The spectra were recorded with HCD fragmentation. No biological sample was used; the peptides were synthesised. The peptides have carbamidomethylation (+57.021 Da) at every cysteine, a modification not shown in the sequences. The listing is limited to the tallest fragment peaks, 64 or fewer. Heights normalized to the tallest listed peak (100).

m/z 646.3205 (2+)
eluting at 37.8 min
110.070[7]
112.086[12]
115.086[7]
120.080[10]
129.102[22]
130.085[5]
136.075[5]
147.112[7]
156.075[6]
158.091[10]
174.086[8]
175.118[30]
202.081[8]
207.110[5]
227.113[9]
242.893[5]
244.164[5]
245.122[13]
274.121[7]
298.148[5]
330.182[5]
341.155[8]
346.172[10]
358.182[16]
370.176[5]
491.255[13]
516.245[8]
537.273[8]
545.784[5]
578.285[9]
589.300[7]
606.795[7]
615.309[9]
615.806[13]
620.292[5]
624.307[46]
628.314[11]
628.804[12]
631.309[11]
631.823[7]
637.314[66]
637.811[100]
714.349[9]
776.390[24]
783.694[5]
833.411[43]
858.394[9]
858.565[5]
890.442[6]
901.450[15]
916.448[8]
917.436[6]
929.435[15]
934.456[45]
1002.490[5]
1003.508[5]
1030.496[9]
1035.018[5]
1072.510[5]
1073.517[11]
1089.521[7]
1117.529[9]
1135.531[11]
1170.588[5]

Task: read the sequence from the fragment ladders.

A neutral mass of 1290.626 Da follows from the precursor at m/z 646.3205 with charge 2+.

For the y series, read from the C-terminus and start from water plus a proton (19.018):
y1 175.118: +156.100 = R
y? 491.255: +316.137 = tentatively C(+57.02) + R, order unknown
y? 578.285: +87.030 = S
y? 776.390: +198.105 = tentatively P + T, order unknown
y? 833.411: +57.021 = G
y? 934.456: +101.045 = T
Delta (MH+ - last y): 357.18 = an unread stretch

Take a proton (1.007) as the start and read the b series from the N-terminus:
b2 202.081: +201.074 = tentatively N + S, order unknown
b3 358.182: +156.101 = R
b5 516.245: +158.063 = tentatively A + S, or G + T, order unknown
b7 714.349: +198.104 = tentatively P + T, order unknown
b9 858.394: +144.045 = tentatively G + S, order unknown
b10 929.435: +71.041 = A
b11 1030.496: +101.061 = T
b12 1117.529: +87.033 = S
The last b ion falls 156.09 short of MH+ minus water, which corresponds to R

Between the cleavages of b 858.394 and y 491.255, by the precursor mass: 57.01 = G

Sequence with mass gaps: <gap 201.074>RTG<gap 198.104>SGATSR.

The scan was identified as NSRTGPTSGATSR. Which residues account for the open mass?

The gap of 201.074 is NS, calculated 201.075.
The gap of 198.104 is PT, calculated 198.100.
Whole peptide: calculated 1290.628 Da, measured 1290.626.

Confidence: 99%
Matched peaks: 637.811 (p-NH3++); 637.314 (p-H2O++); 934.456 (y10); 833.411 (y9); 175.118 (y1); 776.390 (y8); 358.182 (b3); 929.435 (b10); 901.450 (a10); 491.255 (y5); 245.122 (y2-NH3); 112.086 (R-NH3 immonium); 1073.517 (y11-NH3); 158.091 (y1-NH3); 346.172 (y3-NH3); 578.285 (y6); 1030.496 (b11); 1117.529 (b12); 714.349 (b7); 858.394 (b9); 916.448 (y10-H2O); 202.081 (b2); 174.086 (a2); 516.245 (b5); 537.273 (y11-NH3++); 341.155 (b3-NH3); 1089.521 (a12); 589.300 (y12++); 917.436 (y10-NH3); 298.148 (b6-H2O++); 545.784 (y11++); 330.182 (a3); 1002.490 (a11)